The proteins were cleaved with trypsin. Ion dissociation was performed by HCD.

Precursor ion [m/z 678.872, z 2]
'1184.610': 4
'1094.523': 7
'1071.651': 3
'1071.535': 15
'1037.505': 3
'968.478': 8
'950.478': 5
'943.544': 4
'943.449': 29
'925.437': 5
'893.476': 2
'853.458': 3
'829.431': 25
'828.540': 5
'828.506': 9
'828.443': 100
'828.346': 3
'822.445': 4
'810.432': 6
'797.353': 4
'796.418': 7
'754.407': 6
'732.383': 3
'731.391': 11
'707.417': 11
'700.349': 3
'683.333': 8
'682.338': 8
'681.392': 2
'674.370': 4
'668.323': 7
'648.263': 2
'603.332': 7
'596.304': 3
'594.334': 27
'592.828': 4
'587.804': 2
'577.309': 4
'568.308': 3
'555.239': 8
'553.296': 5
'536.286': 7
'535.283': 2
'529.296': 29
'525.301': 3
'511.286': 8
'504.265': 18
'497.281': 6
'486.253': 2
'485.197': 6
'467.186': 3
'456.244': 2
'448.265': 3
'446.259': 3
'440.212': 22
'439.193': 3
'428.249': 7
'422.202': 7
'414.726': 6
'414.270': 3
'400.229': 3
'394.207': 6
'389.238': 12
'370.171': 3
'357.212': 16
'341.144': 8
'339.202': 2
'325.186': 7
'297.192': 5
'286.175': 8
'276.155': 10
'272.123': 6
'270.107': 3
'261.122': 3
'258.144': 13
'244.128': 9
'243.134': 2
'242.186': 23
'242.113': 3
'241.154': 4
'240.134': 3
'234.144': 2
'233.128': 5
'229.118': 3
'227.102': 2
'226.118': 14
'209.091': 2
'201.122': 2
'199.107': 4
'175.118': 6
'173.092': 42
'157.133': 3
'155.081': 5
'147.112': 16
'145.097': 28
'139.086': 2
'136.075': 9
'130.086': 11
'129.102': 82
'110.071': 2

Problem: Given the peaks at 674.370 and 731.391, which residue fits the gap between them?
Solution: A residue mass of 57.021, that of glycine (G), matches the observed gap of 57.021.

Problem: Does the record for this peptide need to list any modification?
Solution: No modifications to list.

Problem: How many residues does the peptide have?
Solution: It contains 13 residues.

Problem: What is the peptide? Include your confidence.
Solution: TALKDPGAVDLEK
Probability correct: 0.99

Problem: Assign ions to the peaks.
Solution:
y8: 828.443
y1-18: 129.102
b2: 173.092
b5: 529.296
a2: 145.097
int PGAVD: 440.212
y4: 504.265
int LKD: 357.212
y1: 147.112
int PGA: 226.118
y2-18: 258.144
y3: 389.238
y7: 731.391
y1-17: 130.086
y2: 276.155
int DPGA: 341.144
b5-18: 511.286
b3: 286.175
int PGAV: 325.186
y5: 603.332
y10^2+: 536.286
int ALKD: 428.249
y8-18: 810.432
y8^2+: 414.726
b8: 754.407
b2-18: 155.081
int PGAVDL: 553.296
y6: 674.370
y11^2+: 592.828
b4: 414.270
int DPG: 270.107
y4-18: 486.253

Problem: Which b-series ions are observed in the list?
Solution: b2, b3, b4, b5 and b8.

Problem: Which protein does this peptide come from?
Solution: MIF4G domain-containing protein (MIF4GD, A9UHW6), residues 24 to 36.

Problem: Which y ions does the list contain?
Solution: y1, y2, y3, y4, y5, y6, y7, y8, y10 and y11.